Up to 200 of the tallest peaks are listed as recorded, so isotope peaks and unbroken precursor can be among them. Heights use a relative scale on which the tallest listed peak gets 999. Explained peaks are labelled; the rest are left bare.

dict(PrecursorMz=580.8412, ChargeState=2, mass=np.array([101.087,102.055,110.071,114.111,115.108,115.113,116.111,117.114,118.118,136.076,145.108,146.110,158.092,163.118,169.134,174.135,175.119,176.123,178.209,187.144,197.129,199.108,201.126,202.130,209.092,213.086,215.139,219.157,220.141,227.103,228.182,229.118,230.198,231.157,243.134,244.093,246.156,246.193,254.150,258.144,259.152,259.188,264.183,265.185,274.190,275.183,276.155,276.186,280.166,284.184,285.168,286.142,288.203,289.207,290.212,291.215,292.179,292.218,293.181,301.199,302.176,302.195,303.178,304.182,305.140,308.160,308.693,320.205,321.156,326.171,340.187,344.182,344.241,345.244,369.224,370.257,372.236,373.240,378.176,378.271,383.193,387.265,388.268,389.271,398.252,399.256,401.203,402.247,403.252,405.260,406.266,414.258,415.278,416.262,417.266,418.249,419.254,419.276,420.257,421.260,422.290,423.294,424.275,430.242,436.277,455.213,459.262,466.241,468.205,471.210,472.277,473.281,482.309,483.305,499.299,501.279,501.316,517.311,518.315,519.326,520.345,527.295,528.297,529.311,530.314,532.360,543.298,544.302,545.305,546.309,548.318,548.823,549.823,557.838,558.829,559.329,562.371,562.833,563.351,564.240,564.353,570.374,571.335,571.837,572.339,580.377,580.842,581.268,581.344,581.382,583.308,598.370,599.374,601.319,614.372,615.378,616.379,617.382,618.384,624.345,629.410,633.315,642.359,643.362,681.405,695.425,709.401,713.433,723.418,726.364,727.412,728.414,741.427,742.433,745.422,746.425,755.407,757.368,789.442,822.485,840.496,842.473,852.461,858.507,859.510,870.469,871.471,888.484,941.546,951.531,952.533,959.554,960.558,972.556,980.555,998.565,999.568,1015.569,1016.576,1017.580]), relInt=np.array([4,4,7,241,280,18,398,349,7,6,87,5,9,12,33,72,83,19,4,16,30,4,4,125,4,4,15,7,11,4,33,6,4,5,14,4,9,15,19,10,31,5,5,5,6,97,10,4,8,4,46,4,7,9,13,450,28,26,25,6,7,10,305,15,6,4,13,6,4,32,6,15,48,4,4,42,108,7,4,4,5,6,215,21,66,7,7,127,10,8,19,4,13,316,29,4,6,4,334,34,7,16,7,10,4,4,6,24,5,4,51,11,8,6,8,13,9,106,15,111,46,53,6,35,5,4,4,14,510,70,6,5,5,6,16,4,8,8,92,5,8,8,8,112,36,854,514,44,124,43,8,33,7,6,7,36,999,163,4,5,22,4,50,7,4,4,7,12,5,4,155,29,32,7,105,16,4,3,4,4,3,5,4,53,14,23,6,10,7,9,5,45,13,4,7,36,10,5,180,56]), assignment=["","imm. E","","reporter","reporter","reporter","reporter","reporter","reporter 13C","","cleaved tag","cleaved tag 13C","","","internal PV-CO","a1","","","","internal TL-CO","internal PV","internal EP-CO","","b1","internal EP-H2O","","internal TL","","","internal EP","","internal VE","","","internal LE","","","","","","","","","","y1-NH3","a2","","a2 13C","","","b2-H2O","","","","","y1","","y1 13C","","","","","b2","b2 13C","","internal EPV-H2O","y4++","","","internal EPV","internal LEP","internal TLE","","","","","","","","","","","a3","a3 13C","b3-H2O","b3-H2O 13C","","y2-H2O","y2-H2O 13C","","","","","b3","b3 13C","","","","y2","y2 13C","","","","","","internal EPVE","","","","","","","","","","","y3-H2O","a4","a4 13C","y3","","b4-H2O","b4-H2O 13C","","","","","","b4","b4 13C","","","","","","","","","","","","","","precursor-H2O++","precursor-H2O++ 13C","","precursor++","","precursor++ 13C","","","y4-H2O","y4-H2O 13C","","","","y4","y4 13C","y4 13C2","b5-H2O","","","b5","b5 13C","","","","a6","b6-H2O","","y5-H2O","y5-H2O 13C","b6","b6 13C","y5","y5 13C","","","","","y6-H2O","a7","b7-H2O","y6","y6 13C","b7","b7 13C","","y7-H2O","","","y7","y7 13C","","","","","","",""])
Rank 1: (+144.10)-GTLEPVEK(+144.10), secure
Mods: an iTRAQ 4-plex tag on the N-terminus and an iTRAQ 4-plex tag on K8 | Elemental formula: C46[13C]6H89N11[15N]2O16 | Precursor error: -1.2 ppm | Share of listed intensity explained: 74% | Bond coverage: 7 of 7 | Order not fixed by the main ion series: none

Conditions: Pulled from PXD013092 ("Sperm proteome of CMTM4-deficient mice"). The sample is from Mus musculus. Proteolysis: trypsin. Mass spectrometer: Q Exactive.